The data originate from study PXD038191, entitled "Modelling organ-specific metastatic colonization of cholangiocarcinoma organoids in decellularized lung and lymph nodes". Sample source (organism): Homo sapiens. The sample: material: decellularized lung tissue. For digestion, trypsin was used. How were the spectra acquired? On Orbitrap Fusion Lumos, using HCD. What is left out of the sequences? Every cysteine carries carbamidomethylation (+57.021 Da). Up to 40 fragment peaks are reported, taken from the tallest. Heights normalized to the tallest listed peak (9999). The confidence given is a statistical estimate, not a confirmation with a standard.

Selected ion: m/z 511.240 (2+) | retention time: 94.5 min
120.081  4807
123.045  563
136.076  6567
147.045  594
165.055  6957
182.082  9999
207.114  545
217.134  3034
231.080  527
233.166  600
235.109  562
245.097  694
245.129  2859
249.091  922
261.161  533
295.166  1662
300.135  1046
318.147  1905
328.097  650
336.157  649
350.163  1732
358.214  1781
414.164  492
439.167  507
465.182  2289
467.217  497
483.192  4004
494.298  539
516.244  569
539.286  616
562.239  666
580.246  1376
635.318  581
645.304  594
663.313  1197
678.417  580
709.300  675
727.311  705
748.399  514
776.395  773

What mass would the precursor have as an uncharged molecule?
1020.465 Da, which is the difference m/z − 1.00728 multiplied by 2.

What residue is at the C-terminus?
Tyrosine (Y)

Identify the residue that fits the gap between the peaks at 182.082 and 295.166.
Measured gap 113.084 versus residue mass 113.084: a match to leucine or isoleucine (L/I).

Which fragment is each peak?
imm. F = 120.081; imm. Y = 136.076; y1 = 182.082; a2 = 207.114; internal PF-28 = 217.134; internal TM[+15.9949]-18 = 231.080; internal FL-28 = 233.166; b2 = 235.109; internal M[+15.9949]P = 245.097; internal PF = 245.129; internal TM[+15.9949] = 249.091; internal FL = 261.161; y2 = 295.166; b3-18 = 318.147; b3 = 336.157; internal PFL = 358.214; b4-18 = 465.182; b4 = 483.192; b5-64 = 516.244; y4 = 539.286; b5-18 = 562.239; b5 = 580.246; b6-64 = 663.313; b6-18 = 709.300; b6 = 727.311; b7-64 = 776.395

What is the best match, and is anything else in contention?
{"FSTM[+15.9949]PFLY": "95%", "FSTM[+15.9949]PFIY": "5%"}

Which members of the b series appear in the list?
b2, b3, b4, b5 and b6.